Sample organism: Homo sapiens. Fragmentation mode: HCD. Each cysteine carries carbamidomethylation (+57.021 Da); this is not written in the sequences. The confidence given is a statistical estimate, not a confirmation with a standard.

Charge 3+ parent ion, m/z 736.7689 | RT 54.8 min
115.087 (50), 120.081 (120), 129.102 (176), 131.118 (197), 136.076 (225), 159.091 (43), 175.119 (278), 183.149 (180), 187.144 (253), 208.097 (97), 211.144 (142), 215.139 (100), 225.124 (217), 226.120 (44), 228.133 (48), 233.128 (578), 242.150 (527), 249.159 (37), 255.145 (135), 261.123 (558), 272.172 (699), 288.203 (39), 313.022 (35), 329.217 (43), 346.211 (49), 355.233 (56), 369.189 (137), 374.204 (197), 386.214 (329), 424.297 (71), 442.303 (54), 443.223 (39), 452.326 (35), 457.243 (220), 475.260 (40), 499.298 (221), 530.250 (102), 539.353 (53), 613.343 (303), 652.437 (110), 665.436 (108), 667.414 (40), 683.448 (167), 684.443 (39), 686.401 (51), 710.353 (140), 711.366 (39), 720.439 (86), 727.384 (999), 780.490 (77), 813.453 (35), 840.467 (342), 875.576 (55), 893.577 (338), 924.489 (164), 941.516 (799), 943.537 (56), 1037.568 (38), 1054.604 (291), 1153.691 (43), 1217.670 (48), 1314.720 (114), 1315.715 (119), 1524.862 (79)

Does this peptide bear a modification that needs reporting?
No reportable modification.

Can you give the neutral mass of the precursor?
Neutral mass = 3 × (m/z − 1.00728) = 2207.285 Da.

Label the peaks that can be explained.
136.08 [imm(Y)]; 175.12 [y1]; 183.15 [int(LP-CO)]; 187.14 [int(IT-CO)]; 211.14 [int(LP)]; 215.14 [int(IT)]; 228.13 [b2]; 233.13 [int(PY-CO)]; 255.15 [y2-NH3]; 261.12 [int(PY)]; 272.17 [y2]; 329.22 [int(KLS)]; 369.19 [y3-NH3]; 374.20 [int(PYI)]; 386.21 [y3]; 443.22 [int(TINN)]; 452.33 [int(LLPK)]; 499.30 [y4]; 613.34 [y5]; 710.35 [y6-NH3]; 727.38 [y6]; 813.45 [y14-NH3(2+)]; 840.47 [y7]; 924.49 [y8-NH3]; 941.52 [y8]; 1037.57 [y9-NH3]; 1054.60 [y9]; 1217.67 [y10]; 1314.72 [y11]; 1315.72 [y11 13C]

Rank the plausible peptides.
NLLPKLSKPYITINNLNPR
How sure: firm, 99%